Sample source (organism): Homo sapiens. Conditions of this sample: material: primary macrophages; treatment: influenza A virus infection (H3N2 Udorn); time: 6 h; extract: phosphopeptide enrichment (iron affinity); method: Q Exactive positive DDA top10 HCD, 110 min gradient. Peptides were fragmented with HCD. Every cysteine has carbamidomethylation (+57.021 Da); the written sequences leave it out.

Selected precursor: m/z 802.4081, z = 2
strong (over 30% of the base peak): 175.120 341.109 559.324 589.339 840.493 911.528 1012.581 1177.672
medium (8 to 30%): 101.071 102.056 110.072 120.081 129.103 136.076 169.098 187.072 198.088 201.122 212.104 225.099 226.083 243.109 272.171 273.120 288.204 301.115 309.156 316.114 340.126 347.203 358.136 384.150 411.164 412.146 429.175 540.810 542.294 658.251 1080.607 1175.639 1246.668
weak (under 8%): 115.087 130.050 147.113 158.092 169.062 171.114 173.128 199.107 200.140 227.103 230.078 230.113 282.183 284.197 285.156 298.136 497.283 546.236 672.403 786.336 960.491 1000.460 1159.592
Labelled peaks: 175.120 is y1 +R | 288.204 is y2 +I | 559.324 is y5 +PSS | 672.403 is y6 +L | 840.493 is y8 +PA | 911.528 is y9 +A | 1012.581 is y10 +T | 1175.639 is y11 +Y | 1246.668 is y12 +A | 243.109 is b2 +QN | 358.136 is b3 +D | 429.175 is b4 +A | 158.092 is y1-NH3 | 542.294 is y5-NH3 | 225.099 is b2-H2O | 226.083 is b2-NH3 | 340.126 is b3-H2O | 341.109 is b3-NH3 | 411.164 is b4-H2O | 412.146 is b4-NH3 | 101.071 is a1 | 169.098 is int AP | 173.128 is int SI-CO | 187.072 is int DA | 201.122 is int SI | 230.078 is int ND | 282.183 is int PAL | 301.115 is int NDA | 136.076 is Y immonium
Leading candidate: QNDAYTAPALPSSIR (0.99)
Chemical formula: C69H110N20O24 | Calculated mass: 1602.8002 Da | Mass error: +0.9 ppm | Intensity explained: 63% | Protein match: Polymerase delta-interacting protein 3 (POLDIP3, Q9BY77) | Organism: Homo sapiens